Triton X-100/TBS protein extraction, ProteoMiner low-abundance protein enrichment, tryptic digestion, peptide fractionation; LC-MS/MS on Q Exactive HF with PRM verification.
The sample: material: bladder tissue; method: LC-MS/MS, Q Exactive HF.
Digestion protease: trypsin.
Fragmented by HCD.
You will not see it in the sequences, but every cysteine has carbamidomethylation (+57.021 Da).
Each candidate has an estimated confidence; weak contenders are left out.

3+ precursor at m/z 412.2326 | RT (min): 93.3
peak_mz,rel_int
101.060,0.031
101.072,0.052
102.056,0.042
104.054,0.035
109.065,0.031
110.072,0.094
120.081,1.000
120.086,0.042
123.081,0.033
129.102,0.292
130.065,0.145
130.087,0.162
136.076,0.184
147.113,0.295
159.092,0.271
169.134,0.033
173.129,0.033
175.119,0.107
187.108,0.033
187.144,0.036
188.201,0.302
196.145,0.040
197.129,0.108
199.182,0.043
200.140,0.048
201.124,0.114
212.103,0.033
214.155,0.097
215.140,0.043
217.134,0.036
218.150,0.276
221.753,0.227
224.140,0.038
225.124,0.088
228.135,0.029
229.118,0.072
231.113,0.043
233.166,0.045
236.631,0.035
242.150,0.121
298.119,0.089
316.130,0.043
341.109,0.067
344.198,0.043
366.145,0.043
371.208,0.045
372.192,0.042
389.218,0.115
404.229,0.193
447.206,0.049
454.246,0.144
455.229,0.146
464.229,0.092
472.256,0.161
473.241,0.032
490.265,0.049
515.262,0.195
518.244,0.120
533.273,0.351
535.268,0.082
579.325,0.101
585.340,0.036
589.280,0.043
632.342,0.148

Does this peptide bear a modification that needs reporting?
No, none.

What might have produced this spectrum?
QLFTLVEWAK (confidence 99%)

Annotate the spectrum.
a(1) at 101.072, immonium E at 102.056, immonium F at 120.081, y(1)-H2O at 129.102, y(1)-NH3 at 130.087, y(1) at 147.113, immonium W at 159.092, int(TL-CO) at 187.144, int(TL-H2O) at 197.129, y(2)-H2O at 200.140, y(2)-NH3 at 201.124, a(2) at 214.155, int(TL) at 215.140, y(2) at 218.150, b(2)-H2O at 224.140, b(2)-NH3 at 225.124, int(VE) at 229.118, b(2) at 242.150, int(EW-H2O) at 298.119, int(EW) at 316.130, b(3)-H2O at 371.208, b(3)-NH3 at 372.192, b(3) at 389.218, y(3) at 404.229, b(4)-H2O at 472.256, b(4)-NH3 at 473.241, b(4) at 490.265, y(4)-H2O at 515.262, y(4) at 533.273, b(5)-H2O at 585.340, y(5) at 632.342

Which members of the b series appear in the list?
b2, b3 and b4.